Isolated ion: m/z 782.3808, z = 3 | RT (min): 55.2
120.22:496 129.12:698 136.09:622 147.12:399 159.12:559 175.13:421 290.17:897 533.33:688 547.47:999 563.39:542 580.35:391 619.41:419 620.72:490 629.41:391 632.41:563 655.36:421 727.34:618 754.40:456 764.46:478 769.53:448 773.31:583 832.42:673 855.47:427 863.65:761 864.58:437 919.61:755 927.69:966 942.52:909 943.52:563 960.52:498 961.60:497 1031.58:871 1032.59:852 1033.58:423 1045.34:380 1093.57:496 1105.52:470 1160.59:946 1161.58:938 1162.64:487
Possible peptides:
  RVHLLSEEEFYSQFYNQR (99%)
Chemical formula: C106H153N29O32
Monoisotopic mass: 2344.1236 Da
Precursor error: -1.3 ppm
Matched intensity: 35%
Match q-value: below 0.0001
Protein: single-stranded DNA cytosine deaminase (Apobec3, B9ZZS2)
Species: Mus musculus
Interpreted peaks:
* 120.22 = Imm-F
* 129.12 = a1
* 136.09 = Imm-Y
* 175.13 = y1
* 547.47 = b9^2
* 580.35 = y4
* 619.41 = b5
* 620.72 = b10^2
* 727.34 = y5
* 855.47 = y6
* 942.52 = y7
* 943.52 = y7+i
* 1045.34 = y16^2
* 1093.57 = b9
* 1105.52 = y8

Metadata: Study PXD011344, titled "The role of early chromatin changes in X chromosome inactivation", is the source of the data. Species of origin: Mus musculus. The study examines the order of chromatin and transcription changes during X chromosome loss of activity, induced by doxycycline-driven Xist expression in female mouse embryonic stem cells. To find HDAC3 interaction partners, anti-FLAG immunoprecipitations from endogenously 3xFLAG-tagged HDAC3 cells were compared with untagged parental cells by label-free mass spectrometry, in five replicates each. Recorded for this sample: strain: TX1072 female embryonic stem cell line or derived clone; material: embryonic stem cell nuclear extract; extract: anti-FLAG immunoprecipitation, on-bead digest. The protein sample was treated with trypsin for digestion. Run on Orbitrap Fusion, fragmented with HCD. Fragment tolerance: 0.5 m/z.